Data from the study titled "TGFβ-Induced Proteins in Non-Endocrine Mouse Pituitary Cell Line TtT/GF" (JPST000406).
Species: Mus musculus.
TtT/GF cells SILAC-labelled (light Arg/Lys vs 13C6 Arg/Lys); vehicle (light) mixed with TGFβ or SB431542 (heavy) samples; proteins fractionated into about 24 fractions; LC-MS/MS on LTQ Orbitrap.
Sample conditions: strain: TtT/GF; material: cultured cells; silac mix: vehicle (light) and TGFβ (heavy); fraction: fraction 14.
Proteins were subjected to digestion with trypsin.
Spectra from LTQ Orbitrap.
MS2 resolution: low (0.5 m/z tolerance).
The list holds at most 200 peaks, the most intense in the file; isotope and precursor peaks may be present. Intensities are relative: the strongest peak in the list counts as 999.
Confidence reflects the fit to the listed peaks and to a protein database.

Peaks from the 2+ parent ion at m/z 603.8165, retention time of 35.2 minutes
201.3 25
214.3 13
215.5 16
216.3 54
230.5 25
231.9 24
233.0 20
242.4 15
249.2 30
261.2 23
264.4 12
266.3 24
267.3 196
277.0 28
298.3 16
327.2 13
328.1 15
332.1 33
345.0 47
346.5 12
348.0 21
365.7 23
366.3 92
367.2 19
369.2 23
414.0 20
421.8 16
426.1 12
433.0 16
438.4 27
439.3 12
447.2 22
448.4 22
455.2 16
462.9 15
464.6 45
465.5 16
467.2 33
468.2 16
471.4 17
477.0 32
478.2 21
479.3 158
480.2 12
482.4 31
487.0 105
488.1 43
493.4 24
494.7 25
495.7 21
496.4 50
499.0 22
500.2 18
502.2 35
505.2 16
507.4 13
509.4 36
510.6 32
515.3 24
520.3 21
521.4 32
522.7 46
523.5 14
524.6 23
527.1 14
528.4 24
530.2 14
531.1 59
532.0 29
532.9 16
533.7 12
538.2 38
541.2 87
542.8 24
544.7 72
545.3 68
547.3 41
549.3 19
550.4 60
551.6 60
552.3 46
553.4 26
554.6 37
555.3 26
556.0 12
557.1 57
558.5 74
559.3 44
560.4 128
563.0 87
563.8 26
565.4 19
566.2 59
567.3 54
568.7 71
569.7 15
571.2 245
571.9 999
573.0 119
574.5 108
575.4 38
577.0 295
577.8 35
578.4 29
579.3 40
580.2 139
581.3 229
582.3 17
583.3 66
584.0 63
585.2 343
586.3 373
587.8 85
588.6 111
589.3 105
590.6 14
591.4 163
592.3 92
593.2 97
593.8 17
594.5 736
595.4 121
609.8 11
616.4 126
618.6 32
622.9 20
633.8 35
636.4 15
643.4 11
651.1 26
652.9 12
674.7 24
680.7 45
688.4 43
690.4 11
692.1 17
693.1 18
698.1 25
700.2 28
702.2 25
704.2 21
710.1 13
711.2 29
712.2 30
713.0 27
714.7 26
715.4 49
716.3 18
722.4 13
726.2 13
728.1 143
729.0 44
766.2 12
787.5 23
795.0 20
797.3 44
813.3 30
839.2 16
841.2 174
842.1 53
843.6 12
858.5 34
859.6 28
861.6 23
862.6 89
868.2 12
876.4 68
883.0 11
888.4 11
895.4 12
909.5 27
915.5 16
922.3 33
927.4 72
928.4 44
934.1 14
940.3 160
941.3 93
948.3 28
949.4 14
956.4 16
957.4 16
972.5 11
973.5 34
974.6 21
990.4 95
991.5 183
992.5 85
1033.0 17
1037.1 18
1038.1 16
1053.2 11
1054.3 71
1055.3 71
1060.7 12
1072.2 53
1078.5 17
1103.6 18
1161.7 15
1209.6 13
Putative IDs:
1) SQEM[Oxidation]VHLVNK[Label:13C(6)] (0.99)
Modifications: oxidation on M4 and a heavy SILAC label on K10 | Elemental formula: C44[13C]6H85N15O17S | Share of listed intensity explained: 25% | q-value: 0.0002 | Protein: CD44 antigen (Cd44, P15379) | Position in protein: 742-751 | Observed mass: 1205.618 Da | Residues the ladder does not order: N9-K10
Marked peaks:
267.3  y2
366.3  y3
479.3  y4
616.4  y5
715.4  y6
862.6  y7
991.5  y8
560.4  y9^2
345.0  b3
591.4  b5
728.1  b6
841.2  b7
940.3  b8
711.2  b6-NH3
594.5  prec-H2O^2
367.2  y3+i
480.2  y4+i
716.3  y6+i
729.0  b6+i
842.1  b7+i
941.3  b8+i
992.5  y8+i